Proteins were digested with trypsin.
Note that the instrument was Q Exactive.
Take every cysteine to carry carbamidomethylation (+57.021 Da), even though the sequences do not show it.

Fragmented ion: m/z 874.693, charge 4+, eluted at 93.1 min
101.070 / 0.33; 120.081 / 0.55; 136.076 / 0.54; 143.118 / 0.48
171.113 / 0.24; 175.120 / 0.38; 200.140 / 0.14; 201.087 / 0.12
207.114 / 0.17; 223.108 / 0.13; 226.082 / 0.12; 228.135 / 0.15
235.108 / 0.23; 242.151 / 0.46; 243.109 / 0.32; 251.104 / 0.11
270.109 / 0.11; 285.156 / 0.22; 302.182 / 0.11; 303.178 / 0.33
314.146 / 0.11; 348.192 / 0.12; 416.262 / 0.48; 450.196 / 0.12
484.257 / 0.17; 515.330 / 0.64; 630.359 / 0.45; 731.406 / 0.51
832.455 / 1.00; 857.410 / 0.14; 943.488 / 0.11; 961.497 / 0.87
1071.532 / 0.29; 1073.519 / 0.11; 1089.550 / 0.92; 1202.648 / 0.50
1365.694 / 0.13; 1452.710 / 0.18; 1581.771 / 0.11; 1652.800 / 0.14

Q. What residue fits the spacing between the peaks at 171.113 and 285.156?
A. The gap comes to 114.043. The residue that fits is asparagine (N), residue mass 114.043.

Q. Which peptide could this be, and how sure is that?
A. GLNQASTNAQNGISFIQVAESYLQETTDVIQR
Confidence in the match: 0.99

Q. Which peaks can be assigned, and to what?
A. 175.120 -> y1 | 303.178 -> y2 | 416.262 -> y3 | 515.330 -> y4 | 630.359 -> y5 | 731.406 -> y6 | 832.455 -> y7 | 961.497 -> y8 | 1089.550 -> y9 | 1202.648 -> y10 | 1365.694 -> y11 | 1581.771 -> y13 | 1652.800 -> y14 | 171.113 -> b2 | 285.156 -> b3 | 484.257 -> b5 | 857.410 -> b9 | 943.488 -> y8-H2O | 1071.532 -> y9-H2O | 143.118 -> a2 | 200.140 -> internal-LN-CO | 201.087 -> internal-AE | 207.114 -> internal-SF-CO | 223.108 -> internal-SY-CO | 228.135 -> internal-LN | 235.108 -> internal-SF | 242.151 -> internal-IQ | 243.109 -> internal-NQ | 251.104 -> internal-SY | 314.146 -> internal-NQA | 348.192 -> internal-ISF | 101.070 -> imm(Q) | 120.081 -> imm(F) | 136.076 -> imm(Y)

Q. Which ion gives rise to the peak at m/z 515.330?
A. m/z 515.330, ion y4, the last 4 residues (VIQR), charge 1+.

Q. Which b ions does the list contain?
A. b2, b3, b5 and b9.